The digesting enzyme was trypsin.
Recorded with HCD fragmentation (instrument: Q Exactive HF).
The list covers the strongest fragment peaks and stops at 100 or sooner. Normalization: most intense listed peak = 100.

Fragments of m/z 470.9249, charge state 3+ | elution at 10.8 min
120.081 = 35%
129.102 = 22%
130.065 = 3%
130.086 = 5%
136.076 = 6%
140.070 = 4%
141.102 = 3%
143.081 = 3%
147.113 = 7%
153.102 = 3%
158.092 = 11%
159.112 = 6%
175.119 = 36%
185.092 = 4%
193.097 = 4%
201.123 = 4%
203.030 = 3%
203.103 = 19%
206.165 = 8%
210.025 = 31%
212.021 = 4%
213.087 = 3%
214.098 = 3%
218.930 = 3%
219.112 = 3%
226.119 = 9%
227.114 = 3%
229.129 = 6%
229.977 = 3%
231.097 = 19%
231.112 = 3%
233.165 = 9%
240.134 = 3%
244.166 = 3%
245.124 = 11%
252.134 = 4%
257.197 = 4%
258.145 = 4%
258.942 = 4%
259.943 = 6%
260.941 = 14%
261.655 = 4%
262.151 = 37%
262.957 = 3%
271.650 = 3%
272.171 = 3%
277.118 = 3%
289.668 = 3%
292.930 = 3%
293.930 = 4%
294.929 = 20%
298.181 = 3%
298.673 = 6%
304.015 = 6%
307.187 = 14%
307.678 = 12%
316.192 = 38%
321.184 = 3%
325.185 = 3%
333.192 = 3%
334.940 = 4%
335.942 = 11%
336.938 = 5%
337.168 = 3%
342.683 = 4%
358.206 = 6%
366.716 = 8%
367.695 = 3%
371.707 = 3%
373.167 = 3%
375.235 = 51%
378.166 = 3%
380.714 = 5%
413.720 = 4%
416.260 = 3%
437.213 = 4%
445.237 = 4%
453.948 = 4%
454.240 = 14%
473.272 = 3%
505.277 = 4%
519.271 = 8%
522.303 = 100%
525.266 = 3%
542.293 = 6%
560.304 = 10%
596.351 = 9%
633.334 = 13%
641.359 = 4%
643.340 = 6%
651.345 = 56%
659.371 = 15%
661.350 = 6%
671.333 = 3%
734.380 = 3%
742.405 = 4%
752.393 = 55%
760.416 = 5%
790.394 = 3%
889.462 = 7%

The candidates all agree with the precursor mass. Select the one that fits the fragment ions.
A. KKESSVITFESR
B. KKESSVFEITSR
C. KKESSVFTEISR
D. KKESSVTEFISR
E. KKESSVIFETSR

D (KKESSVTEFISR). Ion types: b and y; matched: 8 for A, 8 for B, 10 for C, 16 for D and 8 for E.

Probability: 99%
Marked peaks:
ion	m/z
imm F	120.081
b2(2+)	129.102
y1-NH3	158.092
y1	175.119
VT internal	201.123
TE-CO internal	203.103
TE-H2O internal	213.087
TE internal	231.097
KE-H2O internal	240.134
y2-NH3	245.124
b2	257.197
KE internal	258.145
y4(2+)	261.655
y2	262.151
b5-H2O(2+)	271.650
EF internal	277.118
b6-H2O(2+)	321.184
y3-NH3	358.206
y6-H2O(2+)	367.695
b7-H2O(2+)	371.707
y3	375.235
TEF internal	378.166
b7(2+)	380.714
b8(2+)	445.237
b4	473.272
y4-NH3	505.277
y4	522.303
b5-H2O	542.293
b5	560.304
y5-H2O	633.334
b6-H2O	641.359
y5	651.345
b6	659.371
y6-H2O	734.380
b7-H2O	742.405
y6	752.393
b7	760.416
b8	889.462